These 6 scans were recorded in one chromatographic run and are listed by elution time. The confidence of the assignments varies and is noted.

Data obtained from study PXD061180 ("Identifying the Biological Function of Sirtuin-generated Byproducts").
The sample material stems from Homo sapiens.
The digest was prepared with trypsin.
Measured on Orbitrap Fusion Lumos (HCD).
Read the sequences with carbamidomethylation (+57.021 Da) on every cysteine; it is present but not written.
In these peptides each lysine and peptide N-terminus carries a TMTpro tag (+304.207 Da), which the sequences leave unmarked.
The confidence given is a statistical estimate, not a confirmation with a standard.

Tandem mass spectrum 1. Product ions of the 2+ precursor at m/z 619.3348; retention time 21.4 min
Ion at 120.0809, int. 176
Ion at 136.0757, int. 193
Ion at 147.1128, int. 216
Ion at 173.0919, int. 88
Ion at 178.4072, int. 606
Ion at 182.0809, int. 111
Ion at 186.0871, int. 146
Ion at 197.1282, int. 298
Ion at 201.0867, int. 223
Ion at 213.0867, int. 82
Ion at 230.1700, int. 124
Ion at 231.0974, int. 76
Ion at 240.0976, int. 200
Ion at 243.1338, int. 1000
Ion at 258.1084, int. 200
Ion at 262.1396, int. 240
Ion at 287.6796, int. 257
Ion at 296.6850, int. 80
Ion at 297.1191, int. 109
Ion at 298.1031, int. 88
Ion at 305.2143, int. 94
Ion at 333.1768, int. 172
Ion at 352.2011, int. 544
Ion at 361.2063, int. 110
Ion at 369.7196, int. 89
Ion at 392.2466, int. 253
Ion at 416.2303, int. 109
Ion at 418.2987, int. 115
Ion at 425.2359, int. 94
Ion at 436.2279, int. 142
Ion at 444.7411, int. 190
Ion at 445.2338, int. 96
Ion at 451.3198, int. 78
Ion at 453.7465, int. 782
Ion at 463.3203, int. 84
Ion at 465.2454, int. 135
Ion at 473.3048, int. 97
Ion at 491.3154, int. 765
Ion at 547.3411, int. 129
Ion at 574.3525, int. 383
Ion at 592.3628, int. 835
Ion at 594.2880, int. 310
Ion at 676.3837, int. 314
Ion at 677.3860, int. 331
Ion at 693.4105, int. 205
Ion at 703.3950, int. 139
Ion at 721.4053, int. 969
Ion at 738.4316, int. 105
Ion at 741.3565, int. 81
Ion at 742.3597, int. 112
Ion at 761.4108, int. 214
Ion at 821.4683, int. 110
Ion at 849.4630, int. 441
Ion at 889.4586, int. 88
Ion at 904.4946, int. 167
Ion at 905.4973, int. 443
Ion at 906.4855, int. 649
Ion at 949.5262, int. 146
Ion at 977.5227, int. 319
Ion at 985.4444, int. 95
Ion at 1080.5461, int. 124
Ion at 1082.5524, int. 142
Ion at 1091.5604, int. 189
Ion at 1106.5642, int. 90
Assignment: no confident match

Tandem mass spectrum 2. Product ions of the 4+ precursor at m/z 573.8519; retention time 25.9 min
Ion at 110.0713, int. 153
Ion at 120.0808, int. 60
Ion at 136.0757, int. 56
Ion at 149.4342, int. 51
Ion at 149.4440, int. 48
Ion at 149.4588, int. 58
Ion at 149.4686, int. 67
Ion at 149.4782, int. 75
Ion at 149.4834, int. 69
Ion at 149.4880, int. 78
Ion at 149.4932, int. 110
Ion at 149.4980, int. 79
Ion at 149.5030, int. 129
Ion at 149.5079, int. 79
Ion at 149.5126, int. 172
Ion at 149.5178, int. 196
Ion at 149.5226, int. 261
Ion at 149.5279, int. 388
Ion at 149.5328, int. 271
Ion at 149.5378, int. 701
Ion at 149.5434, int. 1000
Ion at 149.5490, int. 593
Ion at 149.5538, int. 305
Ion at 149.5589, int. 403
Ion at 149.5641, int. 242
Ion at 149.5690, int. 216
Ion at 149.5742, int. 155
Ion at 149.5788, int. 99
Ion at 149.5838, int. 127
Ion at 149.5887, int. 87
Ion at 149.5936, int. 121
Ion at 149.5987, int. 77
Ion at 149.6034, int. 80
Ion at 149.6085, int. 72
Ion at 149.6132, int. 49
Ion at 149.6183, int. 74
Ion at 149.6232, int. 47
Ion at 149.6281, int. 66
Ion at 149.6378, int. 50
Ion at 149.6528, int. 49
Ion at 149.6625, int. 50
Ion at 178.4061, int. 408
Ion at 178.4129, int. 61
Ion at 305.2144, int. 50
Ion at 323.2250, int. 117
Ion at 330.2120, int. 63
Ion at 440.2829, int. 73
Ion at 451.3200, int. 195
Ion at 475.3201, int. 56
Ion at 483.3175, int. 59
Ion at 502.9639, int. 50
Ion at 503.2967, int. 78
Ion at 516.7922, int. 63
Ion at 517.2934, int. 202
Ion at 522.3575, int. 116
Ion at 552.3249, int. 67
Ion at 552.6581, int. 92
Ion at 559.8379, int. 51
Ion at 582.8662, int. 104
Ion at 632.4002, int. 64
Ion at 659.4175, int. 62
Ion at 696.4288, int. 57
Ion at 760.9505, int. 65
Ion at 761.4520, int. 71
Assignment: KLDAQVQELHAK
Reliability: probable, 90%
Formula: C84[13C]21H177N21[15N]6O28; Precursor error: +0.1 ppm; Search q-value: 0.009; Protein match: Myosin-10 (MYH10, P35580); Protein's organism: Homo sapiens; Stretches of unproven order: K1-D3, A4-Q5
Labelled peaks: y1 (451.3200) | y2 (522.3575) | y3 (659.4175) | y3 2+ (330.2120) | b3 2+ (483.3175) | b5 2+ (582.8662) | b6 2+ (632.4002) | b7 2+ (696.4288) | b8 2+ (760.9505) | imm H (110.0713) | intact tag (305.2144) | b8 2+ M+1 (761.4520)

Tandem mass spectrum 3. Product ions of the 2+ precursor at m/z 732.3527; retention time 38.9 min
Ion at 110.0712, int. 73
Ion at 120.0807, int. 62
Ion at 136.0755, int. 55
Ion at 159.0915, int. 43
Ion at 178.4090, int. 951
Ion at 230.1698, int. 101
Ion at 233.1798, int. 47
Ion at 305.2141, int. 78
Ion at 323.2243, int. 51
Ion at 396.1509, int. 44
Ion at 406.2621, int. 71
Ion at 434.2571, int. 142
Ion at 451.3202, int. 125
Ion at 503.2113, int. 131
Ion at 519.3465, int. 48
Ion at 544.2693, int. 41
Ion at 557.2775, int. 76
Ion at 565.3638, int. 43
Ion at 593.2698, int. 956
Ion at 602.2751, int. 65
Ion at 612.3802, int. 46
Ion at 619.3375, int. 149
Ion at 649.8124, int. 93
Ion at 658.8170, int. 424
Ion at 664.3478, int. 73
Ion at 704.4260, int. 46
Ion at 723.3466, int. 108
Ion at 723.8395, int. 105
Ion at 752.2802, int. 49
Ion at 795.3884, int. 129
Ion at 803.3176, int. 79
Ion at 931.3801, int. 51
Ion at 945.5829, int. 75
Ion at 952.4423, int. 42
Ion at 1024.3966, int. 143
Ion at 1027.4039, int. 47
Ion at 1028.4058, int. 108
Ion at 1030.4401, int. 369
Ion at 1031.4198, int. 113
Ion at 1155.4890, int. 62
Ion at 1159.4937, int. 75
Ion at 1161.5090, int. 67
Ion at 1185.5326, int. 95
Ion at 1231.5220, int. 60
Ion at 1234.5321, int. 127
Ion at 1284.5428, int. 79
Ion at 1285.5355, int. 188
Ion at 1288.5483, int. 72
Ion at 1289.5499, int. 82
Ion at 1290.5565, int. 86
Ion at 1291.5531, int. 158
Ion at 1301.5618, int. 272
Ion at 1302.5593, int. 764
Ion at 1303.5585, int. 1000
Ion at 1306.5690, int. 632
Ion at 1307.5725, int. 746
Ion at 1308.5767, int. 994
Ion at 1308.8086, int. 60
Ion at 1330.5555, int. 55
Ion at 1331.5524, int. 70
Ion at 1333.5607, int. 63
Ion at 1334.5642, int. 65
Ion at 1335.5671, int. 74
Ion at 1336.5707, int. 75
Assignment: unassigned

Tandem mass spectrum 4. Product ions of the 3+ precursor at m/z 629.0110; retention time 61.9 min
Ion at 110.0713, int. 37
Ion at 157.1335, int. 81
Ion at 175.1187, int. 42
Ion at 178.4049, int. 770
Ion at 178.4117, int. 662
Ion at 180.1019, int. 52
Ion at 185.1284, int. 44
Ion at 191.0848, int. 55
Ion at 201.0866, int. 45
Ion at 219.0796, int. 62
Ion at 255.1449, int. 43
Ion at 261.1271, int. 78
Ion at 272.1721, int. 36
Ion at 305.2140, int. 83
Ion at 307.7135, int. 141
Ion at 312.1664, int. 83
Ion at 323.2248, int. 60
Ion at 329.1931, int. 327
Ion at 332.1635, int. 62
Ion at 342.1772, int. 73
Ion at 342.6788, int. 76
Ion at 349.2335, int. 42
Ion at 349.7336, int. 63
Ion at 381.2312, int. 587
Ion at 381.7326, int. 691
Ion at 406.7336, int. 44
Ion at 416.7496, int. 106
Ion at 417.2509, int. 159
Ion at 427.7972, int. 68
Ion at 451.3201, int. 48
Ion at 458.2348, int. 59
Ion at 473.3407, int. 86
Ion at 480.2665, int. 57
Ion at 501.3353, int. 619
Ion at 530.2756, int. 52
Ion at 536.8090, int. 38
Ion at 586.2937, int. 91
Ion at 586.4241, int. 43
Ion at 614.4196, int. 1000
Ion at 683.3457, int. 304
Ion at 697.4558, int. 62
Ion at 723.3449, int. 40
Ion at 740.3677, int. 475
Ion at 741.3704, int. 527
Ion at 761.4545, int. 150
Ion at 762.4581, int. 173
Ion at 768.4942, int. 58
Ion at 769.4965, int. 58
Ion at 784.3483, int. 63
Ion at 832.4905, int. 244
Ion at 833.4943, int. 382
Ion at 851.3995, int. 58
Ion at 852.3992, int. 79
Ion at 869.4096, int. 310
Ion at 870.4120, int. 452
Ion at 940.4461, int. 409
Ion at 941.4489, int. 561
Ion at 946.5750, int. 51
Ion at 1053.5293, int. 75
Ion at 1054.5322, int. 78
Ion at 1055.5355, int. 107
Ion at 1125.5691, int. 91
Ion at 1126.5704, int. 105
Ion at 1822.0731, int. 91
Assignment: not identified

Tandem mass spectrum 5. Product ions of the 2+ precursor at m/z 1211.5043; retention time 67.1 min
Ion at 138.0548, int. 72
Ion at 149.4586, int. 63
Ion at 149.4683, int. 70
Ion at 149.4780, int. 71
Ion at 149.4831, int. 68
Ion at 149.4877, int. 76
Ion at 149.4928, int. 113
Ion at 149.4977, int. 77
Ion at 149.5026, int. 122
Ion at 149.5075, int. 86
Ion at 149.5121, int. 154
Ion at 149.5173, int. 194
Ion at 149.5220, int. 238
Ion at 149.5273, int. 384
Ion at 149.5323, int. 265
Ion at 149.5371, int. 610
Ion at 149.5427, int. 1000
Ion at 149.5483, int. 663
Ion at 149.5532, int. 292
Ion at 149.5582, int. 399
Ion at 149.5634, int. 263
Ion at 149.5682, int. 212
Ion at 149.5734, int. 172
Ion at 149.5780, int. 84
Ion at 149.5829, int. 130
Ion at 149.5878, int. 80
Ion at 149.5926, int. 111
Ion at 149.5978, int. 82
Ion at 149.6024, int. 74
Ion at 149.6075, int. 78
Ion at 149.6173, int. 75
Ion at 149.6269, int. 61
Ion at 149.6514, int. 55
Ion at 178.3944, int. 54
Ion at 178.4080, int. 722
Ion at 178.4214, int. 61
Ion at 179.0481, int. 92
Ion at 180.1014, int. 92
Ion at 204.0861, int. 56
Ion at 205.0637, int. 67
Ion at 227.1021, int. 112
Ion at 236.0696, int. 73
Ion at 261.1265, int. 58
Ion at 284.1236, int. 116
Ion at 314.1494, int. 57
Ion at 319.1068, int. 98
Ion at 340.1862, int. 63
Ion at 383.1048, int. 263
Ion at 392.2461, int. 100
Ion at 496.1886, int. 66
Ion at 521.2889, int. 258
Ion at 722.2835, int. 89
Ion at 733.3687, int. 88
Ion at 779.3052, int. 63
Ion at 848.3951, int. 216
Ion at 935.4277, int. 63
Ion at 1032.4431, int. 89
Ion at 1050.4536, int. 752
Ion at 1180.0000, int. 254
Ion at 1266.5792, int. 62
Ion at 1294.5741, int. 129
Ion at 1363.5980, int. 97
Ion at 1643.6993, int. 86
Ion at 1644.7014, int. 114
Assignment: unknown

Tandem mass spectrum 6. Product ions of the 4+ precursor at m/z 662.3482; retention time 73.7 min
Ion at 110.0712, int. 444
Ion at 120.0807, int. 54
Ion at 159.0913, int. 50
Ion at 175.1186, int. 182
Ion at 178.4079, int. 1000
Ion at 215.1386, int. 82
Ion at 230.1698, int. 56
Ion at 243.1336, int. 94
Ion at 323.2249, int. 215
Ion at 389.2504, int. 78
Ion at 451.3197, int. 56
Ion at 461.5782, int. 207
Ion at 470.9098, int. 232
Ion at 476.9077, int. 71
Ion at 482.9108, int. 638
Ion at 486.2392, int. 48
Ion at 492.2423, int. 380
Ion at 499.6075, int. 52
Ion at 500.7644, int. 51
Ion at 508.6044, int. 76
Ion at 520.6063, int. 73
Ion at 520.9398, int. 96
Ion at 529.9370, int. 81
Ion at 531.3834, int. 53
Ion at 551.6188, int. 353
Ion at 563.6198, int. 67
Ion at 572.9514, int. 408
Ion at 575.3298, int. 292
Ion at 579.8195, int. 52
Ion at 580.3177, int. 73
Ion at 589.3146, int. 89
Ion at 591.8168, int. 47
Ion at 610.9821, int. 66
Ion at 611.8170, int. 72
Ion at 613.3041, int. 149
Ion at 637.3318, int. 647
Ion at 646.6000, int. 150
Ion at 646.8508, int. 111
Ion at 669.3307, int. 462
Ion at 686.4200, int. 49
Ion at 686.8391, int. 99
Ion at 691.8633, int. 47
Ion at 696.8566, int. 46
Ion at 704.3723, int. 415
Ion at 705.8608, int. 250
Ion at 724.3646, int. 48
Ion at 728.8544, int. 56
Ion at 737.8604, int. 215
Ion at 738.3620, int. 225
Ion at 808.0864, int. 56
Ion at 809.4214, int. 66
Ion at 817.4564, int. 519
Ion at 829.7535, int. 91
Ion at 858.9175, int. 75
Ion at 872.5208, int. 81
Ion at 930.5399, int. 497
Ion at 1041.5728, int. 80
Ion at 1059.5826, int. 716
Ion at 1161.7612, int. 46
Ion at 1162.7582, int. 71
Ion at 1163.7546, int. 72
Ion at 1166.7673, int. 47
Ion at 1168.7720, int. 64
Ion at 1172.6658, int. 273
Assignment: not identified